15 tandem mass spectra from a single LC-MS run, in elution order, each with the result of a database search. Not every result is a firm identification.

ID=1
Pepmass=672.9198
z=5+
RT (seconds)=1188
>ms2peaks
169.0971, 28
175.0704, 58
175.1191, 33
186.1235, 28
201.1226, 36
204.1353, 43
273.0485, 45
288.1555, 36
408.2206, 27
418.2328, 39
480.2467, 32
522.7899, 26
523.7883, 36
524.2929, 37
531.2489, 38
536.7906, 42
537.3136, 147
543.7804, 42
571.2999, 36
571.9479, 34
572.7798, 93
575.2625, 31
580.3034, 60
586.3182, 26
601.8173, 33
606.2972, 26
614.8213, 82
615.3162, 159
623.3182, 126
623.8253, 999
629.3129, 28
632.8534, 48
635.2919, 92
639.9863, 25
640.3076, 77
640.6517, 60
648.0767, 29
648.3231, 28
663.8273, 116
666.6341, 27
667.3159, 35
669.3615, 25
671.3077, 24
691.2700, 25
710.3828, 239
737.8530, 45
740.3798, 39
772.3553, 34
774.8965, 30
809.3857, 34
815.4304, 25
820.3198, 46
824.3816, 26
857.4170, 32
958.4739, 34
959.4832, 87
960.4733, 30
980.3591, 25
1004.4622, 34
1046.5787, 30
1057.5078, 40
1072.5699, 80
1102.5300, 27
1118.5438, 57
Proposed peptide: KTEAPAAAGPEAKS(ph)DAAPAASDSKPSSAEPAPSSK picked at isotope +1
Confidence: low
What each peak is: 418.2328 y4+, 586.3182 y6+, 960.4733 y10+, 1057.5078 y11+, 737.8530 y15++, 857.4170 y18++, 571.9479 y18+++, 669.3615 b7+, 740.3798 b8+, 408.2206 b13+++, 580.3034 b6-H2O+, 774.8965 b17-H3PO4++

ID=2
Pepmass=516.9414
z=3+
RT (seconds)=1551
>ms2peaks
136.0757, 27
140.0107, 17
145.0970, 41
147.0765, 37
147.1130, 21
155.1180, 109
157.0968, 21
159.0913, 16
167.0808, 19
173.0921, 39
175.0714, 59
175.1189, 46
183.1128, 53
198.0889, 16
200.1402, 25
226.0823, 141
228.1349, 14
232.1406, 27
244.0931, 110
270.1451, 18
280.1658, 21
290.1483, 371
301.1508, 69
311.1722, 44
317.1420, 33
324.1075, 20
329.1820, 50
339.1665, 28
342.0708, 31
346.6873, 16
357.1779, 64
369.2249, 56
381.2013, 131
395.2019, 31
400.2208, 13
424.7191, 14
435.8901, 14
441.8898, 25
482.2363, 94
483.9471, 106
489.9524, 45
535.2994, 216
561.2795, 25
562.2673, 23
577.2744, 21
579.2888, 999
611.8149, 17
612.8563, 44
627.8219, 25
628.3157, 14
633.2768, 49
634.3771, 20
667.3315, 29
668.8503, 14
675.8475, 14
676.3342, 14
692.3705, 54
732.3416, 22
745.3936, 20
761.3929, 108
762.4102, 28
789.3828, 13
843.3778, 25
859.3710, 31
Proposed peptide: none found

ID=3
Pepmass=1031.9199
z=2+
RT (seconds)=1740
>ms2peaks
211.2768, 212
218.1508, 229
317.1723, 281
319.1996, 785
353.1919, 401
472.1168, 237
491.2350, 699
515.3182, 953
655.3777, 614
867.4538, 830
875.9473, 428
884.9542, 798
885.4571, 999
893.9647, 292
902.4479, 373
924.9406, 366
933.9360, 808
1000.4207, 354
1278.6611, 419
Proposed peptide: KSHS(ph)S(ph)PSLNPDAS(ph)PVTAK
Confidence: low
Not ruled out: KS(ph)HSS(ph)PSLNPDAS(ph)PVTAK (very low); KSHSS(ph)PS(ph)LNPDAS(ph)PVTAK (very low)
Positional isomers that this scan does not fully resolve.
What each peak is (top candidate): 218.1508 y2+, 319.1996 y3+, 515.3182 y5+, 353.1919 b3+, 655.3777 y7-H3PO4+, 867.4538 y9-H3PO4+, 1278.6611 y13-H3PO4+, 1000.4207 b9-H3PO4+

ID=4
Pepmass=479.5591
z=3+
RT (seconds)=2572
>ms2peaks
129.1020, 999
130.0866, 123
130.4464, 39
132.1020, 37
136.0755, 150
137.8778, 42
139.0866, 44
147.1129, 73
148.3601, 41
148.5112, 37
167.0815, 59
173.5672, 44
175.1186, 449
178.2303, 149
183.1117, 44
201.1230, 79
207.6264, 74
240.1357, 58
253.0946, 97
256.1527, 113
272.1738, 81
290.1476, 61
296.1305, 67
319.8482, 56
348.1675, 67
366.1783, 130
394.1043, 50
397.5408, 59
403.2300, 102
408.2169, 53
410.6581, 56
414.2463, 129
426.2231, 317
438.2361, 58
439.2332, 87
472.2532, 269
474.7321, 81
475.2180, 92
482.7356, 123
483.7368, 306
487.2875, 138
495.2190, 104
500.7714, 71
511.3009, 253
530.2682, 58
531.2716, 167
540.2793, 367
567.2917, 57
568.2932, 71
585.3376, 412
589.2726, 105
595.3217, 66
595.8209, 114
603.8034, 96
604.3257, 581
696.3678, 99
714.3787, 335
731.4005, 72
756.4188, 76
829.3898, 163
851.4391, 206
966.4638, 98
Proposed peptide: IY(ph)LDHLNNPEK picked at isotope +1
Confidence: fairly high
Intensity explained: 42%; Protein's organism: Mus musculus
What each peak is: 147.1129 y1+, 714.3787 y6+, 851.4391 y7+, 426.2231 y7++, 966.4638 y8+, 483.7368 y8++, 540.2793 y9++, 475.2180 b7++, 129.1020 y1-H2O+, 130.0866 y1-NH3+, 696.3678 y6-H2O+, 474.7321 y8-H2O++, 531.2716 y9-H2O++, 366.1783 int. LDH, 439.2332 int. LNNP, 136.0755 Imm-Y

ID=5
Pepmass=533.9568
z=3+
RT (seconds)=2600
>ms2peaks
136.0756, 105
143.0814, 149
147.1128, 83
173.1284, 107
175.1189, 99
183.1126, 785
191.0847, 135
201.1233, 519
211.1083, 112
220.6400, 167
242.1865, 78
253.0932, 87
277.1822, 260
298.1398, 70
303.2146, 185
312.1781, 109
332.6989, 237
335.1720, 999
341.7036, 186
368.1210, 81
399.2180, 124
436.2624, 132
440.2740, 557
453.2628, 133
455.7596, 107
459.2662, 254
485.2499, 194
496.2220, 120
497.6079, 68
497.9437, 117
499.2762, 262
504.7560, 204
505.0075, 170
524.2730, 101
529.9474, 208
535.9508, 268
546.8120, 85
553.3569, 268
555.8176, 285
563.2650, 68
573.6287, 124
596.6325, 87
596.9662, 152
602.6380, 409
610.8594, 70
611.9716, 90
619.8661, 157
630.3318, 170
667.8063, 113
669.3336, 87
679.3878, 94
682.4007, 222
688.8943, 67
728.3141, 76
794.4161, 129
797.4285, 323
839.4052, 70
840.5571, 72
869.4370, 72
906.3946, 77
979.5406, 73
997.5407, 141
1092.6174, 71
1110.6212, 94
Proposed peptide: no reliable match

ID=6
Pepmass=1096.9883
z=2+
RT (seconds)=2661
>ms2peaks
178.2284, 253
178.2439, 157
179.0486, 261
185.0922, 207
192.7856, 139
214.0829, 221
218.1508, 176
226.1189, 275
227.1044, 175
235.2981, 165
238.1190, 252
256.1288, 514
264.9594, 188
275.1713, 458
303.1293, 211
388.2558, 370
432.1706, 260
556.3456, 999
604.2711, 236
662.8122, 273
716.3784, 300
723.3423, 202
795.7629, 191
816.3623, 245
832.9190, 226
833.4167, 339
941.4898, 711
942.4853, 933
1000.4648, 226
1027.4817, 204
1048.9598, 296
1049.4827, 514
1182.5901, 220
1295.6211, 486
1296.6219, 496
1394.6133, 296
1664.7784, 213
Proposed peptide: SSGAEPSALGGGGGS(ph)PGAC(cam)PALGAK
Confidence: fairly high
Intensity explained: 48%; Protein's organism: Mus musculus; Specificity: one end was not made by the enzyme
What each peak is: 218.1508 y2+, 275.1713 y3+, 388.2558 y4+, 556.3456 y6+, 716.3784 y7+, 941.4898 y10+, 303.1293 b4+, 432.1706 b5+, 1295.6211 y16-H3PO4+, 214.0829 b3-H2O+, 226.1189 int. PGA, 238.1190 int. PSA-H2O, 256.1288 int. PSA, 1296.6219 y16-H3PO4+ M+1

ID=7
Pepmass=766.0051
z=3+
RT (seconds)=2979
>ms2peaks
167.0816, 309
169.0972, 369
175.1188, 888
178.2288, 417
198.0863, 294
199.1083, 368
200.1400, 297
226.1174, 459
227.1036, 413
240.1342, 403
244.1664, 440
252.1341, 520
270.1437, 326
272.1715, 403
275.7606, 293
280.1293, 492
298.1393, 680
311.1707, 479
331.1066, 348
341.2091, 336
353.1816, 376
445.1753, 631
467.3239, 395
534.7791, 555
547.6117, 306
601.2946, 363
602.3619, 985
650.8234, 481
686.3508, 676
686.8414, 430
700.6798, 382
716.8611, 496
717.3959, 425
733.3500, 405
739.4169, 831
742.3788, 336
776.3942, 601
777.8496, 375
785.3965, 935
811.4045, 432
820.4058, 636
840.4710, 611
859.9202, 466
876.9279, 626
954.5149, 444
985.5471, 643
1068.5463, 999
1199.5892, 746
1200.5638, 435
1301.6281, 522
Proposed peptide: QSVMNS(ph)PTATMNNTHSNILR
Confidence: fairly high
Intensity explained: 48%; Protein's organism: Mus musculus
What each peak is: 175.1188 y1+, 602.3619 y5+, 739.4169 y6+, 840.4710 y7+, 954.5149 y8+, 1068.5463 y9+, 534.7791 y9++, 1199.5892 y10+, 650.8234 y11++, 686.3508 y12++, 785.3965 y14++, 776.3942 y14-H2O++, 876.9279 y16-H3PO4++, 198.0863 b2-H2O+, 298.1393 b3-NH3+, 733.3500 prec-H3PO4+++, 199.1083 int. PT, 252.1341 int. PTA-H2O, 270.1437 int. PTA

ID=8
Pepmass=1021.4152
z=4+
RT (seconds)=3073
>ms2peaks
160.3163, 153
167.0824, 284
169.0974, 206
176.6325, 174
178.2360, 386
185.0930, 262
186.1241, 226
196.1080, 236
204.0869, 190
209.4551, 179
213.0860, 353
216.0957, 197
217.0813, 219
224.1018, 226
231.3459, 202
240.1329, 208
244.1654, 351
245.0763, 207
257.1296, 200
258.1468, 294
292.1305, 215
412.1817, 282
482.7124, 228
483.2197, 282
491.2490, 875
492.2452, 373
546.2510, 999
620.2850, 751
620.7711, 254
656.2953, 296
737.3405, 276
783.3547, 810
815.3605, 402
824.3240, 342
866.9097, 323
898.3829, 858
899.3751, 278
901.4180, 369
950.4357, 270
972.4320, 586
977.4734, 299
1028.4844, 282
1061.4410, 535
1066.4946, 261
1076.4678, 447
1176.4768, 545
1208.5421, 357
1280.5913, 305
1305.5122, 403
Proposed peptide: DSGGKTPGDFNYAYQKPENAAGS(ph)PDEEDYDYESQEK picked at isotope +1
Confidence: medium
What each peak is: 491.2490 y4+, 620.2850 y5+, 783.3547 y6+, 898.3829 y7+, 1061.4410 y8+, 1176.4768 y9+, 1305.5122 y10+, 546.2510 b6+, 815.3605 b9+, 1076.4678 b11+, 258.1468 y2-H2O+, 185.0930 int. PD-CO, 186.1241 int. GK, 213.0860 int. PD, 217.0813 int. ES, 245.0763 int. DE, 292.1305 int. YQ, 412.1817 int. PENA, 483.2197 int. PENAA

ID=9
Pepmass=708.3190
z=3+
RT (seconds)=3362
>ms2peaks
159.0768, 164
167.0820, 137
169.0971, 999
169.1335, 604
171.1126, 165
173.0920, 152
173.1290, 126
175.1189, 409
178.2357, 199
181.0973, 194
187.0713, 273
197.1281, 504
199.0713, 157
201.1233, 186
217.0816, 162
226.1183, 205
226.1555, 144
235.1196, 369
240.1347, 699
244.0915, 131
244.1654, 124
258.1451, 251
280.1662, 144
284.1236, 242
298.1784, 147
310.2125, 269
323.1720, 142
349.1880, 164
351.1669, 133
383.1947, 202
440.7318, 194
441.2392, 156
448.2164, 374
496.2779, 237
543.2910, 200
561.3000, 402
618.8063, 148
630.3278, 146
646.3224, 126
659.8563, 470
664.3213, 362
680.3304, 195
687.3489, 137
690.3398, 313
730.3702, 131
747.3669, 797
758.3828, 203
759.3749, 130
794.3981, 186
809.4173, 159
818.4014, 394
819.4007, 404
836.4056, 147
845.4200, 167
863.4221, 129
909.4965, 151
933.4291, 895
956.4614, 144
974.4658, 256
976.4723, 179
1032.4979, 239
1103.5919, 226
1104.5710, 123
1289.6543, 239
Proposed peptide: SS(ph)PPPLSGASEVDAGELGSER picked at isotope +1
Confidence: low
Not ruled out: S(ph)SPPPLSGASEVDAGELGSER picked at isotope +1 (very low); SSPPPLSGAS(ph)EVDAGELGSER picked at isotope +1 (very low); SSPPPLS(ph)GASEVDAGELGSER picked at isotope +1 (very low)
Positional isomers that this scan does not fully resolve.
Protein's organism: Mus musculus
What each peak is (top candidate): 175.1189 y1+, 448.2164 y4+, 561.3000 y5+, 690.3398 y6+, 747.3669 y7+, 818.4014 y8+, 933.4291 y9+, 1032.4979 y10+, 543.2910 y5-H2O+, 351.1669 b4-H3PO4+, 863.4221 b10-H3PO4+, 240.1347 int. LSG-H2O, 244.0915 int. DAG, 258.1451 int. LSG, 280.1662 int. PLS-H2O, 298.1784 int. PLS, 819.4007 y8+ M+1

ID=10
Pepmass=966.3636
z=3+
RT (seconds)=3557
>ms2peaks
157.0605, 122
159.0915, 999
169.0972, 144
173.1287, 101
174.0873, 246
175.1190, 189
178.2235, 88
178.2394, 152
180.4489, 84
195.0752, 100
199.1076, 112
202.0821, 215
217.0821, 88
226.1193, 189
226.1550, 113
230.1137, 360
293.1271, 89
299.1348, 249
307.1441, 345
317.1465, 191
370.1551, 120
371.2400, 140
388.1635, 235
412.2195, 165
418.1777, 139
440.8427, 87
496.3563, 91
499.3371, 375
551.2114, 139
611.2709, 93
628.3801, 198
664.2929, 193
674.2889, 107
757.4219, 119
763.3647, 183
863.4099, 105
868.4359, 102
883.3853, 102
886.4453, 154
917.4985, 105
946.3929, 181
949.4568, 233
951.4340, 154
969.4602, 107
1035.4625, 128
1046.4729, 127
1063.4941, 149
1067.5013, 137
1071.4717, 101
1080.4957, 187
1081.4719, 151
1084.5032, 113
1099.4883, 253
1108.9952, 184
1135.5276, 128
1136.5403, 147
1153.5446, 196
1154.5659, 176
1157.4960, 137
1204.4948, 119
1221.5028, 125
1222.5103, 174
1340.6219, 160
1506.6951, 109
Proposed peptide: NSWGGFSEKSS(ph)DWS(ph)S(ph)EEEEPVRK
Confidence: very low
Not ruled out: NSWGGFSEKS(ph)SDWS(ph)S(ph)EEEEPVRK (very low); NSWGGFSEKS(ph)S(ph)DWSS(ph)EEEEPVRK (very low); NSWGGFS(ph)EKSSDWS(ph)S(ph)EEEEPVRK (very low)
Positional isomers that this scan does not fully resolve.
What each peak is (top candidate): 499.3371 y4+, 628.3801 y5+, 757.4219 y6+, 202.0821 b2+, 388.1635 b3+, 370.1551 b3-H2O+, 174.0873 a2+, 159.0915 Imm-W

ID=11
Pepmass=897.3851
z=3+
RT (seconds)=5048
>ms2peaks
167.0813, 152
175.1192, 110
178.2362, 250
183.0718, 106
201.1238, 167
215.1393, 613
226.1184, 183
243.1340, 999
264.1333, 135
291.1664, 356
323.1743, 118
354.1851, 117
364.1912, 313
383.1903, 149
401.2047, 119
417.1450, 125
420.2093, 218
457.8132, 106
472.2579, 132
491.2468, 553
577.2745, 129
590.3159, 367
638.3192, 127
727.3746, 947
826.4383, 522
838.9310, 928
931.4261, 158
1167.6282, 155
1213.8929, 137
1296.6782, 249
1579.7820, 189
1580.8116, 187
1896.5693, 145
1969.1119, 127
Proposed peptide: LEASYS(ph)DS(ph)PPGEEDLLVHVAEGSK picked at isotope +1
Confidence: low
Not ruled out: LEASY(ph)SDS(ph)PPGEEDLLVHVAEGSK picked at isotope +1 (very low); LEAS(ph)YSDS(ph)PPGEEDLLVHVAEGSK picked at isotope +1 (very low)
Positional isomers that this scan does not fully resolve.
Protein's organism: Mus musculus
What each peak is (top candidate): 291.1664 y3+, 420.2093 y4+, 491.2468 y5+, 590.3159 y6+, 727.3746 y7+, 364.1912 y7++, 826.4383 y8+, 1167.6282 y11+, 1296.6782 y12+, 838.9310 y16++, 243.1340 b2+, 401.2047 b4+, 383.1903 b4-H2O+, 215.1393 a2+

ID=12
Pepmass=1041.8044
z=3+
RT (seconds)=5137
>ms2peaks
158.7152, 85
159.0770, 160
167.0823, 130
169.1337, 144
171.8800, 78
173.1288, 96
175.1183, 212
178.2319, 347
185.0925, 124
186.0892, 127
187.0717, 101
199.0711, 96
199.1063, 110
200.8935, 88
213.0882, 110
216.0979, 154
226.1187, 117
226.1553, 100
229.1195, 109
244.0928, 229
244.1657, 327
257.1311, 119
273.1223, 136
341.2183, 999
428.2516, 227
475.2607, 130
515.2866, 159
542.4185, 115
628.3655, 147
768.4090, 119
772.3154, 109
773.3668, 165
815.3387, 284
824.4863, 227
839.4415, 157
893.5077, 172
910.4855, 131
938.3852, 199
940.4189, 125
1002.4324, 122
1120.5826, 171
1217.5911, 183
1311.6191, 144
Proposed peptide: ASGQSFEVILKS(ph)PSDLS(ph)PES(ph)PVLSSPPK
Confidence: very low
Not ruled out: ASGQS(ph)FEVILKSPSDLS(ph)PES(ph)PVLSSPPK (very low); ASGQS(ph)FEVILKS(ph)PSDLSPES(ph)PVLSSPPK (very low); ASGQSFEVILKSPS(ph)DLS(ph)PES(ph)PVLSSPPK (very low)
Positional isomers that this scan does not fully resolve.
What each peak is (top candidate): 244.1657 y2+, 341.2183 y3+, 428.2516 y4+, 515.2866 y5+, 628.3655 y6+, 824.4863 y8+, 1217.5911 y11+, 159.0770 b2+, 216.0979 b3+, 1002.4324 b18++, 226.1553 y2-H2O+, 893.5077 y9-H3PO4+

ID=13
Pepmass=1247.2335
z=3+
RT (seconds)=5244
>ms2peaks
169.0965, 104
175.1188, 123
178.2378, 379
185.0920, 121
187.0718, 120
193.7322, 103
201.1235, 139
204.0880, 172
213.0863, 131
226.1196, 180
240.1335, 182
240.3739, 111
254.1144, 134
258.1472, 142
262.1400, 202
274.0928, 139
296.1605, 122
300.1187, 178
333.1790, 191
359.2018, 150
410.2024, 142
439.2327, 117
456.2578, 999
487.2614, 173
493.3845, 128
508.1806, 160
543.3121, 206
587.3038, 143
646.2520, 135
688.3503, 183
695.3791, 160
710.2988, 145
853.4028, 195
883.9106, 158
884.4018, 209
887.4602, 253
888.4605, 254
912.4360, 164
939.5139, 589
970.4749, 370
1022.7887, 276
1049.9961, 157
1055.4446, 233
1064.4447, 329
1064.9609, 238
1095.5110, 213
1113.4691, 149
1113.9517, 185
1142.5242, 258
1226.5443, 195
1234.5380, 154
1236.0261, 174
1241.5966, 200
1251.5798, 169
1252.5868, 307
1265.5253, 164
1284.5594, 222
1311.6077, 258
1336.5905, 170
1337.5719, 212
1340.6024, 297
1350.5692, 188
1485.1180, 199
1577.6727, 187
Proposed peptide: SIASSVQSEPC(cam)SGMVSGIISPSDLPDS(ph)PGQTMPPSR picked at isotope +1
Confidence: very low
Not ruled out: SIASS(ph)VQSEPC(cam)SGMVSGIISPSDLPDSPGQTMPPSR picked at isotope +1 (very low); SIAS(ph)SVQSEPC(cam)SGMVSGIISPSDLPDSPGQTMPPSR picked at isotope +1 (very low)
Positional isomers that this scan does not fully resolve.
What each peak is (top candidate): 175.1188 y1+, 359.2018 y3+, 456.2578 y4+, 587.3038 y5+, 688.3503 y6+, 970.4749 y9+, 1577.6727 y14+, 201.1235 b2+, 439.2327 y4-NH3+, 1251.5798 y12-H3PO4+, 1252.5868 y12-H3PO4+ M+1

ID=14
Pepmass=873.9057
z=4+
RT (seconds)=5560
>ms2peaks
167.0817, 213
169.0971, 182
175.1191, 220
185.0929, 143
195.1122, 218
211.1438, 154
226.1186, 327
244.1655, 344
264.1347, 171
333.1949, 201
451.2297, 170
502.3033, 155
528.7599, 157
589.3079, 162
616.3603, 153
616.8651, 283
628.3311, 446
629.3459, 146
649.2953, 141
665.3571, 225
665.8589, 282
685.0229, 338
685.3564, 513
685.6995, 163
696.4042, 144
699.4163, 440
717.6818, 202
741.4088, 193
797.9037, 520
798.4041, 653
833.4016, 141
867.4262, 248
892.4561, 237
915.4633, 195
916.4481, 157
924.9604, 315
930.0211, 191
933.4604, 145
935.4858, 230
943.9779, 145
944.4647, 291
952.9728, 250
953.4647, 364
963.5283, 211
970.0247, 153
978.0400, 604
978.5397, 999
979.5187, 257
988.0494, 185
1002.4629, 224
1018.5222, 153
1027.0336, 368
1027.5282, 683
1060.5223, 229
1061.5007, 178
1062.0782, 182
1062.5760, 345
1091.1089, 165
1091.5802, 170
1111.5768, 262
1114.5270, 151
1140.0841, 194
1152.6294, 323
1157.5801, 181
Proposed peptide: DS(ph)LGDFIEHYAQLGPSSPEQLAAGAEEGGGPRR picked at isotope +1
Confidence: very low
Not ruled out: DSLGDFIEHY(ph)AQLGPSSPEQLAAGAEEGGGPRR picked at isotope +1 (very low)
Positional isomers that this scan does not fully resolve.
What each peak is (top candidate): 175.1191 y1+, 528.7599 y11++, 797.9037 y16++, 933.4604 y19++, 1018.5222 y21++, 924.9604 y19-NH3++, 952.9728 y20-H2O++, 953.4647 y20-NH3++, 798.4041 y16++ M+1

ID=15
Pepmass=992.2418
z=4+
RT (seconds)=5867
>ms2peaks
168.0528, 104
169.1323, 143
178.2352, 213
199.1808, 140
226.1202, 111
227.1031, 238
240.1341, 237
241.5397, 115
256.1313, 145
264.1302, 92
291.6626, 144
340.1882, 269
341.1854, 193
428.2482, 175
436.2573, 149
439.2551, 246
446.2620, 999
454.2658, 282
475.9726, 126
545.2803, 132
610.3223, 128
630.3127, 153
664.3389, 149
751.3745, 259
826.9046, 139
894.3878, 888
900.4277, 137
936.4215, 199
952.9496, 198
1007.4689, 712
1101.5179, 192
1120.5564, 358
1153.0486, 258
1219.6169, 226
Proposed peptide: LGSLTPEIVSTPSS(ph)PEEEDKSILNAAVLIDDSMPTTK picked at isotope +1
Confidence: very low
Not ruled out: LGSLT(ph)PEIVSTPSSPEEEDKSILNAAVLIDDSMPTTK picked at isotope +1 (very low); LGSLTPEIVST(ph)PSSPEEEDKSILNAAVLIDDSMPTTK picked at isotope +1 (very low); LGS(ph)LTPEIVSTPSSPEEEDKSILNAAVLIDDSMPTTK picked at isotope +1 (very low)
Positional isomers that this scan does not fully resolve.
What each peak is (top candidate): 446.2620 y4+, 664.3389 y6+, 894.3878 y8+, 1007.4689 y9+, 1120.5564 y10+, 1219.6169 y11+, 610.3223 y11++, 428.2482 y4-H2O+, 240.1341 b3-H2O+, 454.2658 b5-H2O+, 227.1031 int. PE, 340.1882 int. PEI, 439.2551 int. PEIV

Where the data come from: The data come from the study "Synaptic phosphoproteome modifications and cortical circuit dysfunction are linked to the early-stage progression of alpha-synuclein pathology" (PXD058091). Species: Mus musculus. Protein digestion was performed with trypsin. The measurements used Orbitrap Fusion Lumos as the mass spectrometer and HCD for fragmentation.